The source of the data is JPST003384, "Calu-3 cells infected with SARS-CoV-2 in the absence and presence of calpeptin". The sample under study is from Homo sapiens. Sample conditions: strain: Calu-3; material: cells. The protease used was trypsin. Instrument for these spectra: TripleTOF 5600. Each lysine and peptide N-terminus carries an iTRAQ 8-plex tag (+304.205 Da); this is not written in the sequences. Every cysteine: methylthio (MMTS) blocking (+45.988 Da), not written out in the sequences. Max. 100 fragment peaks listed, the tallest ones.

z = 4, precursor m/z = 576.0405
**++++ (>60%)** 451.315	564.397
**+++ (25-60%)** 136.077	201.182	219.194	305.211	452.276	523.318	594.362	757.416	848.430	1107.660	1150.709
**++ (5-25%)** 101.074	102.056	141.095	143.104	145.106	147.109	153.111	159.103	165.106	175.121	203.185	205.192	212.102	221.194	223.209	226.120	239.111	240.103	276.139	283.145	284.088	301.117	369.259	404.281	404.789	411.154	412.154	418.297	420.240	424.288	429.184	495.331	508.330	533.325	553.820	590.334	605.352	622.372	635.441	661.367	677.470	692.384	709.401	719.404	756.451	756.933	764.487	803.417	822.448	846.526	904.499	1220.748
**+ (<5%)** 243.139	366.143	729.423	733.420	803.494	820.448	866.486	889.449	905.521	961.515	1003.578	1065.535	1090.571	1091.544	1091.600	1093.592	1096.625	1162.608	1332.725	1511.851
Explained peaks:
ion	m/z
y1 +K	451.315
y2 +G	508.330
y3 +N	622.372
y4 +S	709.401
b1 +F	452.276
b2 +A	523.318
b3 +A	594.362
b4 +Y	757.416
b5 +F	904.499
y3-NH3	605.352
y4-NH3	692.384
y5-H2O	820.448
a1	424.288
a2	495.331
a4	729.423
E immonium	102.056
Y immonium	136.077
cleaved tag	305.211
Likeliest peptide: FAAYFQQGDMESNGK (99%)
Modified residues: only the fixed ones
Calculated monoisotopic mass: 2300.1357 Da
Precursor mass error: -1.2 ppm
Explained intensity: 38%
Bonds covered: 9 of 14
Source protein: Glucose-6-phosphate isomerase (GPI, P06744)
Protein positions: 348-362
Species: Homo sapiens
Precursor neutral mass: 2300.133 Da